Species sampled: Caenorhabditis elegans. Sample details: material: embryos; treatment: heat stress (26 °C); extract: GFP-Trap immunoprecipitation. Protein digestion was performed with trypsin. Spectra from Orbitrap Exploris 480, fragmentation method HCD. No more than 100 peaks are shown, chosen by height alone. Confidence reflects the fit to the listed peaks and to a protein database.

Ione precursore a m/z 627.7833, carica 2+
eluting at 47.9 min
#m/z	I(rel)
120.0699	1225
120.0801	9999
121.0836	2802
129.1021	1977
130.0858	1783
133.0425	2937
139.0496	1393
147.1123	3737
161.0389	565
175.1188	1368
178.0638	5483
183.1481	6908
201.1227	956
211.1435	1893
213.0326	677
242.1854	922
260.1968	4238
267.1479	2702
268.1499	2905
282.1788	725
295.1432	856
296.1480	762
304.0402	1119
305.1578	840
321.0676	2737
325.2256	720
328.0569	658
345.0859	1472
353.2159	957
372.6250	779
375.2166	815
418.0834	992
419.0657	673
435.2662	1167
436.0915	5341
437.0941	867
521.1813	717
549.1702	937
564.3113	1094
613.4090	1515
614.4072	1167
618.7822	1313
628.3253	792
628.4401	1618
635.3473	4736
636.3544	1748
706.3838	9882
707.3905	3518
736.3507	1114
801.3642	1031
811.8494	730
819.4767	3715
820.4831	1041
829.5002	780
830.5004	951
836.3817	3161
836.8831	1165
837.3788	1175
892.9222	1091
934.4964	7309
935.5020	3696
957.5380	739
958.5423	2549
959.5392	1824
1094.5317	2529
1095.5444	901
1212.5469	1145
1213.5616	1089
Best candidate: C[Carbamidomethyl]C[Carbamidomethyl]DIAAELFR (confident, 99%)
Precursor mass error: -1.0 ppm
Matched intensity: 51%
Organism: Caenorhabditis elegans
Observed mass: 1253.552 Da
Explained peaks:
120.08 immonium F
121.08 immonium F isotope
133.04 a1
175.12 y1
305.16 y2-NH3
321.07 b2
418.08 b3-H2O
435.27 y3
436.09 b3
437.09 b3 isotope
521.18 a4
549.17 b4
564.31 y4
618.78 p-H2O++
635.35 y5
636.35 y5 isotope
706.38 y6
707.39 y6 isotope
819.48 y7
820.48 y7 isotope
934.50 y8
935.50 y8 isotope
1094.53 y9
1095.54 y9 isotope